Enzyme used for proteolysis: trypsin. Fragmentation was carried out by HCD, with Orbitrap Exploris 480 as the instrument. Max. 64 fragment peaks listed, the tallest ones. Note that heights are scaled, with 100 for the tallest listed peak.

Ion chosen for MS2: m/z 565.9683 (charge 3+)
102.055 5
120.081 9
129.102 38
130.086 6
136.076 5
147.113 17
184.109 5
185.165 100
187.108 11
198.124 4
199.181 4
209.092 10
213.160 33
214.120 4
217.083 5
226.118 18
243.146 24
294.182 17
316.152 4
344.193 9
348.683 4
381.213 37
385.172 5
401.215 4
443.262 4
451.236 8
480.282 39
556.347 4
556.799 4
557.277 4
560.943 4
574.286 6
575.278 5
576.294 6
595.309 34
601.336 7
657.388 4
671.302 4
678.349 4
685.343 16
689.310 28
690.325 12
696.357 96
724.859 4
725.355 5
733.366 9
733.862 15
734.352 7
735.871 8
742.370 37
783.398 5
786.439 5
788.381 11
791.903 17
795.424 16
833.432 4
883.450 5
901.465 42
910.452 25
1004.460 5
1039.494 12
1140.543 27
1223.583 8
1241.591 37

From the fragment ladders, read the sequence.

The precursor at m/z 565.9683 with charge 3+ has a neutral mass of 1694.883 Da.

y series, C-terminal end first, starting from the mass of water plus a proton (19.018):
y1 147.113: +128.095 = K
y2 294.182: +147.069 = F
y3 381.213: +87.031 = S
y4 480.282: +99.069 = V
y5 595.309: +115.027 = D
y6 696.357: +101.048 = T
y7 795.424: +99.067 = V
y8 910.452: +115.028 = D
y9 1039.494: +129.042 = E
y10 1140.543: +101.049 = T
y11 1241.591: +101.048 = T
What remains between the final y ion and the whole peptide (MH+)? 454.30 = a gap of unknown composition

b ladder from the N-terminus, baseline proton = 1.007:
b2 213.160: +212.153 = a gap that may be L/I + V (this step gives no order)
b(n) 556.347: +343.187 = a gap of unknown composition
b(n) 657.388: +101.041 = T
b(n) 786.439: +129.051 = E
b(n) 901.465: +115.026 = D

Across the two ladders, b 213.160 to the complement of y 1241.591: 242.15 = a gap that may be E + L/I, or K + N (this step gives no order)

So far the sequence reads (212.153 Da)(242.15 Da)TTEDVTDVSFK, with masses in place of the unread parts.

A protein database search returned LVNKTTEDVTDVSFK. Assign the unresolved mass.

212.153 Da is LV, whose residues add up to 212.152.
242.15 Da is NK, whose residues add up to 242.138.
Calculated mass 1694.873 Da; observed 1694.883 Da.

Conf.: confident, 99%
Fragment assignments:
y1 147.113
y2 294.182
y3 381.213
y4 480.282
y5 595.309
y6 696.357
y6(2+) 348.683
y7 795.424
y8 910.452
y9 1039.494
y10 1140.543
y11 1241.591
y12(2+) 685.343
y13(2+) 742.370
y14(2+) 791.903
b2 213.160
b5 556.347
b6 657.388
b7 786.439
b8 901.465
b8(2+) 451.236
y1-18 129.102
y1-17 130.086
y6-18 678.349
y11-18 1223.583
y13-18(2+) 733.366
y13-17(2+) 733.862
b8-18 883.450
a2 185.165
int VS 187.108
int VN 214.120
int TD 217.083
int NK 243.146
int DVT 316.152
int NKT 344.193
int VNKT 443.262
immonium E 102.055
immonium F 120.081